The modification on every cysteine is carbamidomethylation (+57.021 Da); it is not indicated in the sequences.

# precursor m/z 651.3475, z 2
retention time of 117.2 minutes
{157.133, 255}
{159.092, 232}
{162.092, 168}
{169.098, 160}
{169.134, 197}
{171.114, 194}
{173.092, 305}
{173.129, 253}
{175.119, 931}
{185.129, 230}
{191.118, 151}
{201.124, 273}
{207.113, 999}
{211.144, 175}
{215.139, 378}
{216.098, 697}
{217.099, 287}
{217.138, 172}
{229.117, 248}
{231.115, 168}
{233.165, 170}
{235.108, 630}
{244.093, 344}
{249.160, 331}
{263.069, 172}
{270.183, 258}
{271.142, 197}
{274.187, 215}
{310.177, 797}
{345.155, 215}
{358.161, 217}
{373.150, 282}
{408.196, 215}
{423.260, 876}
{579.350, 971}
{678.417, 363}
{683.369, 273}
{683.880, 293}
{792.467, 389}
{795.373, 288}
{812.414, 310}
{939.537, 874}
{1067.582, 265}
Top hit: FSQFNVGVLYK
Match confidence: confident
Theoretical neutral mass: 1300.6816 Da
Precursor mass error: -0.9 ppm
Intensity explained: 51%
Bond coverage: 7 of 10
Protein match: Uncharacterized protein (THAPSDRAFT_25918, B8BQH4)
Protein positions: 175-185
Precursor neutral mass: 1300.680 Da
Assigned peaks: {"310.18": "y2", "423.26": "y3", "579.35": "y5", "678.42": "y6", "792.47": "y7", "939.54": "y8", "1067.58": "y9", "235.11": "b2", "217.10": "b2-H2O", "345.16": "b3-H2O", "207.11": "a2", "216.10": "internal-SQ", "270.18": "internal-GVL", "271.14": "internal-NVG"}

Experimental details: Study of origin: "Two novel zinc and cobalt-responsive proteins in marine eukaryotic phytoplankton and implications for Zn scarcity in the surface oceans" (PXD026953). The sample: organism: Thalassiosira pseudonana; strain: CCMP1335; material: whole cells; treatment: cobalt added (no zinc); time: log phase; medium: EDTA-buffered trace metal seawater medium. Proteins were digested with trypsin. Data were collected on Q Exactive.